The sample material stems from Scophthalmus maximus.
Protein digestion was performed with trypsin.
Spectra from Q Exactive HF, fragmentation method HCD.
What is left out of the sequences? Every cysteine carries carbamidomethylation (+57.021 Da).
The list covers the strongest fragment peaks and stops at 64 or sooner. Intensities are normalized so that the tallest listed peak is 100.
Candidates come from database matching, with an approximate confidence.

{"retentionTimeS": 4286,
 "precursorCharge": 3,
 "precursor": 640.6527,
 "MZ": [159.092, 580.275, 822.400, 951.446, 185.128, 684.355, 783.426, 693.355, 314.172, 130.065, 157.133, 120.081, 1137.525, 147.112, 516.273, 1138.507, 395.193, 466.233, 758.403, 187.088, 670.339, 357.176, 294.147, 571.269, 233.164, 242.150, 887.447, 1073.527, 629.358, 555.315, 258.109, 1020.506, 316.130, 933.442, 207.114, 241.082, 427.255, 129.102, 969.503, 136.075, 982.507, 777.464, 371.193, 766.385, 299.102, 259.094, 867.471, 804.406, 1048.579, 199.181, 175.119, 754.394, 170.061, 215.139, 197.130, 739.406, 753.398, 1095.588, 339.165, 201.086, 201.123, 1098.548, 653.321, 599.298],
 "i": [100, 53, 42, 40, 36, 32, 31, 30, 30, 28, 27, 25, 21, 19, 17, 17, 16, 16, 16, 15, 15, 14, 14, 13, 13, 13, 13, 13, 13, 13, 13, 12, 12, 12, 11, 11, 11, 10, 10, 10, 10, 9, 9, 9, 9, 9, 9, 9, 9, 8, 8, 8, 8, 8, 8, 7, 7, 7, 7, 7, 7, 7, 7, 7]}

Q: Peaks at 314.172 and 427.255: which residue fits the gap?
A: The distance between the peaks is 113.083, which fits the residue mass of leucine or isoleucine (L/I), 113.084.

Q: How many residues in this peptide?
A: Residues: 16.

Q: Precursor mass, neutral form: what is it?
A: Neutral mass = 3 × (m/z − 1.00728) = 1918.936 Da.

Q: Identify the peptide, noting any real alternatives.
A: LAEIQEVWEELNATM(+15.99)K
Est. probability: 0.99

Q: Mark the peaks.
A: 159.092 = imm W, 580.275 = y5, 822.400 = y7, 951.446 = y8, 185.128 = b2, 684.355 = b6, 783.426 = b7, 693.355 = y6, 314.172 = b3, 157.133 = a2, 1137.525 = y9, 147.112 = y1, 516.273 = y5-CH4SO, 395.193 = y3, 466.233 = y4, 758.403 = y7-CH4SO, 357.176 = internal-QEV, 294.147 = y2, 242.150 = internal-IQ, 887.447 = y8-CH4SO, 1073.527 = y9-CH4SO, 629.358 = y6-CH4SO, 555.315 = b5, 258.109 = internal-QE, 316.130 = internal-WE, 933.442 = y8-H2O, 241.082 = internal-EE-H2O, 427.255 = b4, 129.102 = y1-H2O, 969.503 = b8, 371.193 = internal-EIQ, 259.094 = internal-EE, 339.165 = internal-QEV-H2O, 201.086 = internal-AE, 1098.548 = b9

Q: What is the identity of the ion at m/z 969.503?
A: The peak at m/z 969.503 is assigned to b8, which represents the first 8 residues (LAEIQEVW), charge 1+.

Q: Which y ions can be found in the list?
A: y1, y2, y3, y4, y5, y6, y7, y8 and y9.

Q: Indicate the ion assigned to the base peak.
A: m/z 159.092 is imm W: the immonium ion of tryptophan.

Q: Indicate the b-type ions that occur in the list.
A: b2, b3, b4, b5, b6, b7, b8 and b9.